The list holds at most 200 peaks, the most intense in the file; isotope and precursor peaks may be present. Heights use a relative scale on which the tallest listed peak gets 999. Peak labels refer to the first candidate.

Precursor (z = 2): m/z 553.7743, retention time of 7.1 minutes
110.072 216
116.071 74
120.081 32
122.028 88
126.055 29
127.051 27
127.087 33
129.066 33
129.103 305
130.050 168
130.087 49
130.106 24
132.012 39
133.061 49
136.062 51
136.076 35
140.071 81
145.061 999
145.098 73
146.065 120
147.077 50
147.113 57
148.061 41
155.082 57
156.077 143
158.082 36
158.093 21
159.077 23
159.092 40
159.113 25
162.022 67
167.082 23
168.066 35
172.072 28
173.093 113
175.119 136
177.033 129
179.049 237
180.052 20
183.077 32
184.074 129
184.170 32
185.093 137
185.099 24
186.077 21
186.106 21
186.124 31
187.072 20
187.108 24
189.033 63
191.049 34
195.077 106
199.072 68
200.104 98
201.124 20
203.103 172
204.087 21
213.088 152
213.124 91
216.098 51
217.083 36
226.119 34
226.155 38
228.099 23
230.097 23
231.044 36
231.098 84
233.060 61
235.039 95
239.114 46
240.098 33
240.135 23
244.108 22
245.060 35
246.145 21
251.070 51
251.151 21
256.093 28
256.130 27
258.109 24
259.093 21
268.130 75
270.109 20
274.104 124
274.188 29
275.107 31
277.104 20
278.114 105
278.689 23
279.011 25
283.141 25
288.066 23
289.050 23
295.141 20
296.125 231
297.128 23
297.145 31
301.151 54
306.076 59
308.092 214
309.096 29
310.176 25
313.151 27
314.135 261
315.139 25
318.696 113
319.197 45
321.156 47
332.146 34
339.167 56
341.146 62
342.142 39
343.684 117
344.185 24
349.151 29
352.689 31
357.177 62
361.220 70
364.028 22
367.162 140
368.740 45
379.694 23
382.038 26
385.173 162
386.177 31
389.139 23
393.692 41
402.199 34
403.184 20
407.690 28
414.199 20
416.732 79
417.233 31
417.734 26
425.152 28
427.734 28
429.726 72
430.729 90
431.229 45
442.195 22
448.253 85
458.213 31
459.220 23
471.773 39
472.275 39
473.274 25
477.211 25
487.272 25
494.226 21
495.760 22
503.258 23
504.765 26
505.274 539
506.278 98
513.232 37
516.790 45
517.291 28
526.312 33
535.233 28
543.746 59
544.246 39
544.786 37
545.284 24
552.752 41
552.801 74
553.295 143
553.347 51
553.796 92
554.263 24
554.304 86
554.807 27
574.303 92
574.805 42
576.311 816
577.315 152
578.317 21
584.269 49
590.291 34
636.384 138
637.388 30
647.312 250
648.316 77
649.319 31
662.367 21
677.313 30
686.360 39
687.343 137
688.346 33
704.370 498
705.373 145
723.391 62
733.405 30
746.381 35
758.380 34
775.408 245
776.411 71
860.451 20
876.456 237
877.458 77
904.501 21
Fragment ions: 158.09 y1-17, 175.12 y1, 203.10 a2, 213.09 b2-18, 216.10 int AGS, 231.10 b2, 274.19 y2, 283.14 int TAQ-18, 301.15 int TAQ, 314.14 b3-18, 315.14 b3-18 isotope, 332.15 b3, 343.68 y7-18^2, 344.19 y7-18^2 isotope, 352.69 y7^2, 361.22 y3, 379.69 y8-17^2, 385.17 b4-18, 386.18 b4-18 isotope, 402.20 int TTAQ, 403.18 b4, 429.73 y9-18^2, 448.25 y4, 505.27 y5, 506.28 y5 isotope, 513.23 b5-18, 576.31 y6, 577.32 y6 isotope, 578.32 y6 2nd isotope, 584.27 b6-18, 686.36 y7-18, 687.34 y7-17, 688.35 y7-17 isotope, 704.37 y7, 705.37 y7 isotope, 758.38 y8-17, 775.41 y8, 776.41 y8 isotope, 876.46 y9, 877.46 y9 isotope
Call: ETTAQAGSSVR
Probability: 0.99
PTMs: none | Elemental formula: C43H75N15O19 | Matched intensity: 34% | From protein: Carboxylesterase 3A (Ces3a, Q63880) | Location: 5-15 | Protein's organism: Mus musculus

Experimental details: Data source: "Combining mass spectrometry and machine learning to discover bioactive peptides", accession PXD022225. The sample analysed here came from Mus musculus. Experimental condition: material: liver; strain: C57BL/KS; genotype: Lepr db/+; health: lean control; time: age 15 weeks. The peptides were measured without protease digestion. Fragmented using HCD.